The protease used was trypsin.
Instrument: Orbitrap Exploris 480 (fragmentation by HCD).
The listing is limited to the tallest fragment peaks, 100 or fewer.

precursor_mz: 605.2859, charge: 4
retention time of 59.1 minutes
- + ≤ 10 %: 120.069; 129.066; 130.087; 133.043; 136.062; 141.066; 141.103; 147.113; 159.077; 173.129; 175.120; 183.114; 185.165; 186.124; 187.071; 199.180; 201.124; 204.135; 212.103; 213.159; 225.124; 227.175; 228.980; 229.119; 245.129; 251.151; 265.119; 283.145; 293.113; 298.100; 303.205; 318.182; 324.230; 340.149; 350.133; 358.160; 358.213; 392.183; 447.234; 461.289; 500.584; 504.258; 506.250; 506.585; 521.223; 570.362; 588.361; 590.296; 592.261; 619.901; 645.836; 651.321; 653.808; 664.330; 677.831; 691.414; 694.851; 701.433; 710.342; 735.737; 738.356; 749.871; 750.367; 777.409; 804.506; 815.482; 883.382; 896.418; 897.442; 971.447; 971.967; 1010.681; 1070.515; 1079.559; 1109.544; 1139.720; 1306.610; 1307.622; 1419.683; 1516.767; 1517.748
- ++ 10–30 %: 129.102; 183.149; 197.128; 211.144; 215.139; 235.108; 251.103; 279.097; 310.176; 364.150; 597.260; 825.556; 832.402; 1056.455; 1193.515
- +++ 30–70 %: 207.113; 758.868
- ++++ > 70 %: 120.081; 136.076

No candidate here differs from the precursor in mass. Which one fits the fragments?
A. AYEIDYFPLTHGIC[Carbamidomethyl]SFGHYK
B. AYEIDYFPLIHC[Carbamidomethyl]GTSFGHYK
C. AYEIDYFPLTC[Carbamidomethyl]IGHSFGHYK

B

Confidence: confident
Assignments: 147.11: y1, 310.18: y2, 447.23: y3, 504.26: y4, 651.32: y5, 738.36: y6, 896.42: y8, 1056.46: y9, 1193.52: y10, 597.26: y10++, 1306.61: y11, 653.81: y11++, 1419.68: y12, 710.34: y12++, 758.87: y13++, 506.25: y13+++, 832.40: y14++, 971.45: y16++, 235.11: b2, 364.15: b3, 592.26: b5, 129.10: y1-H2O, 130.09: y1-NH3, 749.87: y13-H2O++, 750.37: y13-NH3++, 207.11: a2, 141.07: internal GT-H2O, 159.08: internal GT, 183.15: internal PL-CO, 199.18: internal LI-CO, 201.12: internal ID-CO, 211.14: internal PL, 227.18: internal LI, 229.12: internal ID, 245.13: internal FP, 251.10: internal DY-CO, 251.15: internal IH, 265.12: internal YE-CO, 279.10: internal DY, 293.11: internal YE, 324.23: internal PLI, 340.15: internal EID-H2O, 358.16: internal EID, 358.21: internal FPL, 392.18: internal IDY, 461.29: internal PLIH, 521.22: internal YEID, 120.08: immonium F, 133.04: immonium C(cam), 136.08: immonium Y, 506.59: y13+++ isotope, 1307.62: y11 isotope